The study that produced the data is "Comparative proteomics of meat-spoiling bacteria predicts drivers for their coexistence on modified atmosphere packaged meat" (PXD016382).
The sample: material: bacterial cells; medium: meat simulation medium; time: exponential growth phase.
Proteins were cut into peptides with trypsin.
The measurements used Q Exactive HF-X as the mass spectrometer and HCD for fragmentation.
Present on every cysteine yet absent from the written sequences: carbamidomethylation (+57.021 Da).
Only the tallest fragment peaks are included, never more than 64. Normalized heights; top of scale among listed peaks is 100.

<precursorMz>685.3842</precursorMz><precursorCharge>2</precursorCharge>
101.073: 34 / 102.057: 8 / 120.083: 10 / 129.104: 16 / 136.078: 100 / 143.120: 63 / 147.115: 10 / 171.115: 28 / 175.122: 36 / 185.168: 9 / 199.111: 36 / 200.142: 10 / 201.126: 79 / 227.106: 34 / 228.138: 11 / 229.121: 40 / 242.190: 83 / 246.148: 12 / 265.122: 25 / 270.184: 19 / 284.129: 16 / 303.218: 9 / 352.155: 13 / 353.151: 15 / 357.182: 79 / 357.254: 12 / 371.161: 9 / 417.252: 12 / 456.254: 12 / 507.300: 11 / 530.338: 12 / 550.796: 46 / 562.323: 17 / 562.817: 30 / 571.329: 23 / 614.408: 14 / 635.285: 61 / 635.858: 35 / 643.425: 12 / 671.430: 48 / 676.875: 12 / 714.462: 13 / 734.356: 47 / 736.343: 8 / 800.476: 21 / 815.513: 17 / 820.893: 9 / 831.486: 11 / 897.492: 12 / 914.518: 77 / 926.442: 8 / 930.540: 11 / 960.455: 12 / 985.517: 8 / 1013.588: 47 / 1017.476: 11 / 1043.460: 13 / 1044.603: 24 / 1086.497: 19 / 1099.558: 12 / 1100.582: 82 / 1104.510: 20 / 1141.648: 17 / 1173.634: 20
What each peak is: 101.07 = Q immonium; 102.06 = E immonium; 175.12 = y1; 201.13 = a2; 229.12 = b2; 284.13 = internal EGP; 303.22 = y2; 357.18 = b3; 456.25 = b4; 507.30 = y9++; 562.32 = y10-H2O++; 562.82 = y10-NH3++; 571.33 = y10++; 614.41 = y5; 671.43 = y6; 676.88 = precursor-NH3++; 800.48 = y7; 897.49 = y8-NH3; 914.52 = y8; 1013.59 = y9; 1141.65 = y10
Suggested sequence: DIQVNEGPTLKR
Confidence: 99%
PTMs: none; Theoretical neutral mass: 1368.7361 Da; Explained intensity: 38%; Backbone bonds with an ion: 8 of 11; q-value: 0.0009; Protein: Large ribosomal subunit protein uL22 (rplV, A0A1D2LCI4); Protein positions: 77-88; Species: Brochothrix thermosphacta; Precursor neutral mass: 1368.754 Da; Stretches of unproven order: D1-I2, P8-L10